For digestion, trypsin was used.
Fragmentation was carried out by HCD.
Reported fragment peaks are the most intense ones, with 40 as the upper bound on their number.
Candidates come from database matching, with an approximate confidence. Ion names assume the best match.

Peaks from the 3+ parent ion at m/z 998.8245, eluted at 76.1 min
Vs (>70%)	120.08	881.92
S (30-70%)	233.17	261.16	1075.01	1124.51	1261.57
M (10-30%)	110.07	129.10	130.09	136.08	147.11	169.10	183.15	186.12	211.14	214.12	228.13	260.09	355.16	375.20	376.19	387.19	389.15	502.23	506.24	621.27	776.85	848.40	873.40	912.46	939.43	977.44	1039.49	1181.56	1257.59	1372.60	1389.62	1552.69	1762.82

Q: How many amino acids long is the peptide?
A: The peptide is 26 residues long.

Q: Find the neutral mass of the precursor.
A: 2993.452 Da = 3 × (m/z − 1.00728).

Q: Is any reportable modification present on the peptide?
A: Negative.

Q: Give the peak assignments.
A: 110.07 is immonium H, 120.08 is immonium F, 129.10 is y1-H2O, 130.09 is y1-NH3, 136.08 is immonium Y, 147.11 is y1, 183.15 is internal PL-CO, 186.12 is internal NV-CO, 211.14 is internal PL, 214.12 is internal NV, 228.13 is internal LN, 233.17 is a2, 260.09 is internal DGS, 261.16 is b2, 375.20 is y3, 376.19 is b3, 387.19 is internal ASLD, 502.23 is b5-H2O, 506.24 is y4, 621.27 is y5, 776.85 is y12(2+), 848.40 is y7, 873.40 is y14-NH3(2+), 881.92 is y14(2+), 939.43 is y15(2+), 977.44 is y8, 1039.49 is y17(2+), 1075.01 is y18(2+), 1124.51 is y9, 1181.56 is y20(2+), 1261.57 is y10, 1372.60 is y11-NH3, 1389.62 is y11, 1552.69 is y12, 1762.82 is y14

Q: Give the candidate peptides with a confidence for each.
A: IFDGSLNVASLDPLYQHFENIDMNNK (very likely, 90%)